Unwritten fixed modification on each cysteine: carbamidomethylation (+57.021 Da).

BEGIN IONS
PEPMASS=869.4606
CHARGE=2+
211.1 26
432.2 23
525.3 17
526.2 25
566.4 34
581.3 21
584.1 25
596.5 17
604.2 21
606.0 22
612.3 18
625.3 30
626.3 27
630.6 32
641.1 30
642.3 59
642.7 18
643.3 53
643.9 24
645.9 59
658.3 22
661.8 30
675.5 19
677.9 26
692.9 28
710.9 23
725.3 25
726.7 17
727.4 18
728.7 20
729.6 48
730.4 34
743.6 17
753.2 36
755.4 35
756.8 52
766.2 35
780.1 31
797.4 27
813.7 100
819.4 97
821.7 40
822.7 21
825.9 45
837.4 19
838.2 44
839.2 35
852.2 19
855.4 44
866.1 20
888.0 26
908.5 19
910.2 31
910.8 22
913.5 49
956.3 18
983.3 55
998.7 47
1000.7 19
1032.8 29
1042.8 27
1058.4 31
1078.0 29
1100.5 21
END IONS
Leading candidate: SVLTHTSEQIPINNGK
Conf.: 90%
Monoisotopic mass: 1736.9057 Da | Matched intensity: 15% | Backbone bonds with an ion: 5 of 15 | Taxon: Trichodesmium erythraeum | Order not fixed by the main ion series: V2-E8, P11-I12, N13-K16
Ions assigned:
  432.2 y4
  642.3 y6
  755.4 y7
  825.9 y15^2+
  855.4 b8
  983.3 b9
  837.4 b8-H2O
  710.9 b13^2+ or y13-H2O^2+

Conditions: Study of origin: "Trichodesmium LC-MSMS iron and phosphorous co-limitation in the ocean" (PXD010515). Source organism: Trichodesmium erythraeum IMS101. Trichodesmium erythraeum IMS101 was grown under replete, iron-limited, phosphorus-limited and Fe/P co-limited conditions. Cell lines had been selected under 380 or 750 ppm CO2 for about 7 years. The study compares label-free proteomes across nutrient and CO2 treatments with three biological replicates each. Conditions of this sample: strain: IMS101. Proteolytic enzyme: trypsin. Run on Orbitrap Fusion. MS2 resolution: low (0.5 m/z tolerance).